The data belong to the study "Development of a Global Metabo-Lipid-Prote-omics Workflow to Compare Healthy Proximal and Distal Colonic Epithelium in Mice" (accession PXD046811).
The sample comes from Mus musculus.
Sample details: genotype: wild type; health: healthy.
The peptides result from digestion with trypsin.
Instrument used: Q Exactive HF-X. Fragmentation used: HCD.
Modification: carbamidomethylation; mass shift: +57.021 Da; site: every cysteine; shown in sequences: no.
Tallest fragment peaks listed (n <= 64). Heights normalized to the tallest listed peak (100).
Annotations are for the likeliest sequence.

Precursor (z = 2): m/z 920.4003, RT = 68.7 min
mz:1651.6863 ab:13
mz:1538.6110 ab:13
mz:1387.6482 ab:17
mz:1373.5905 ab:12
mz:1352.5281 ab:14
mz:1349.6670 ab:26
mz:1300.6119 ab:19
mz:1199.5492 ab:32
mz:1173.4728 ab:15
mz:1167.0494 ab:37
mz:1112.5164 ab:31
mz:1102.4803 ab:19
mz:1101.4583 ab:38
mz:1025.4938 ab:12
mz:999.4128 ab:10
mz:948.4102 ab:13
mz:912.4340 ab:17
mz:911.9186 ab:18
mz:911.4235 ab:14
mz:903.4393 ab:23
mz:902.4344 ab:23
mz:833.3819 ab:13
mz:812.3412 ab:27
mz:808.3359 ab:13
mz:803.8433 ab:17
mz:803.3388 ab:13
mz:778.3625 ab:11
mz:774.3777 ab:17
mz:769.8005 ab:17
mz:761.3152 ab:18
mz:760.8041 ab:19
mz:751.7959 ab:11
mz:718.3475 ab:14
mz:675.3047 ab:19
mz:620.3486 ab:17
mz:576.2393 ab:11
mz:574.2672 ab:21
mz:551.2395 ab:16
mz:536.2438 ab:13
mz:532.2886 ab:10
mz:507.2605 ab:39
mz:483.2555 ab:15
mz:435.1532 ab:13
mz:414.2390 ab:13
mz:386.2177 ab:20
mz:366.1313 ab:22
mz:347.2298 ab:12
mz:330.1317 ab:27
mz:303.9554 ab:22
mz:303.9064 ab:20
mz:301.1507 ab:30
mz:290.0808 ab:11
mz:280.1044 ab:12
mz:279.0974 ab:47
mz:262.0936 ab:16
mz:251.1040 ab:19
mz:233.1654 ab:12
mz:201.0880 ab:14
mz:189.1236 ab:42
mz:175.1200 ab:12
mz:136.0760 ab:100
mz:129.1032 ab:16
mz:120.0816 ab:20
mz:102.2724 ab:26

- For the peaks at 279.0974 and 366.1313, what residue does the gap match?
  The two peaks differ by 87.0339; this matches serine (S), residue mass 87.0320.

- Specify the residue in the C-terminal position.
  Glycine, written G.

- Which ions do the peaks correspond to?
  y2 +LG at 189.1236, y9 at 1025.4938, y10 +S at 1112.5164, y11 +S at 1199.5492, y12 +T at 1300.6119, y13 +S at 1387.6482, b2 +YD at 279.0974, b3 +S at 366.1313, b11 at 1173.4728, b14 +YDS at 1538.6110, b14++ at 769.8005, b15 +L at 1651.6863, b4-H2O at 435.1532, b14-H2O++ at 760.8041, a2 at 251.1040, imm(Y) at 136.0760

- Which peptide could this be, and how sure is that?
  1. YDSSSTSSSDRYDSLLG (prob. 99%)

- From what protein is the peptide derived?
  Protein phosphatase 1 regulatory subunit 12A (Ppp1r12a, Q9DBR7), residues 889 to 905.

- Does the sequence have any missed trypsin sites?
  1 skipped, after R11.

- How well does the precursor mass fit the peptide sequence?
  We calculate m/z 920.3976, so the error is +2.9 ppm.

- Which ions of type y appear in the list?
  y2, y9, y10, y11, y12 and y13.